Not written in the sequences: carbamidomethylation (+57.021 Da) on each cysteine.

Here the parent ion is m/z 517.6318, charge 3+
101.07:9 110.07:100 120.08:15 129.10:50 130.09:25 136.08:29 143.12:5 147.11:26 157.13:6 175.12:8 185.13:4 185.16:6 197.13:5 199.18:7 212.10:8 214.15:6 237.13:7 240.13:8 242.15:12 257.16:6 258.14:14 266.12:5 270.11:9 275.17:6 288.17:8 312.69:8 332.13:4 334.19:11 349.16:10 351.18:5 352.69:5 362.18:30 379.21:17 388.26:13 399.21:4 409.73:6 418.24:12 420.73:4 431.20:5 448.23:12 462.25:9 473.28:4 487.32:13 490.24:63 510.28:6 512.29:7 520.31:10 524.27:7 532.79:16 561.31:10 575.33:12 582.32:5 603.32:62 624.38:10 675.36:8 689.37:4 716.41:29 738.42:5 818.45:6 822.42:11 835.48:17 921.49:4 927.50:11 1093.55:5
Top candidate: [-17.0265]-QLHQLLPNHVLQK
Certainty: 99%
Could also be: none close
PTMs: cyclisation to pyroglutamate on the N-terminus
Calculated mass: 1549.8729 Da
Error: +0.4 ppm
Share of listed intensity explained: 79%
Bonds covered: 10 of 12
Protein match: Poly(A) polymerase alpha (PAPOLA, P51003)
Residues: 492-504
Protein's organism: Homo sapiens
Residues the ladder does not order: Q1-H3
Marked peaks:
101.07 9 immonium Q
110.07 100 immonium H
120.08 15 unassigned
129.10 50 y1-H2O
130.09 25 y1-NH3
136.08 29 unassigned
143.12 5 unassigned
147.11 26 y1
157.13 6 unassigned
175.12 8 unassigned
185.13 4 unassigned
185.16 6 unassigned
197.13 5 a2
199.18 7 unassigned
212.10 8 int. PN
214.15 6 int. QL-CO
237.13 7 int. HV
240.13 8 unassigned
242.15 12 int. QL
257.16 6 y2-H2O
258.14 14 y2-NH3
266.12 5 int. HQ
270.11 9 unassigned
275.17 6 y2
288.17 8 unassigned
312.69 8 y5²⁺
332.13 4 unassigned
334.19 11 a3
349.16 10 int. PNH
351.18 5 int. NHV
352.69 5 unassigned
362.18 30 b3
379.21 17 int. LHQ
388.26 13 y3
399.21 4 unassigned
409.73 6 y7-NH3²⁺
418.24 12 y7²⁺
420.73 4 unassigned
431.20 5 unassigned
448.23 12 int. PNHV
462.25 9 a4
473.28 4 unassigned
487.32 13 y4
490.24 63 b4
510.28 6 unassigned
512.29 7 unassigned
520.31 10 unassigned
524.27 7 b9-NH3²⁺
532.79 16 b9²⁺
561.31 10 int. PNHVL
575.33 12 a5
582.32 5 b10²⁺
603.32 62 b5
624.38 10 y5
675.36 8 unassigned
689.37 4 int. PNHVLQ
716.41 29 b6
738.42 5 y6
818.45 6 y7-NH3
822.42 11 unassigned
835.48 17 y7
921.49 4 unassigned
927.50 11 b8
1093.55 5 unassigned

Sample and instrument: Sample: Homo sapiens. The proteins underwent trypsin digestion. Peptides were fragmented with HCD and the spectra were recorded on Q Exactive Plus.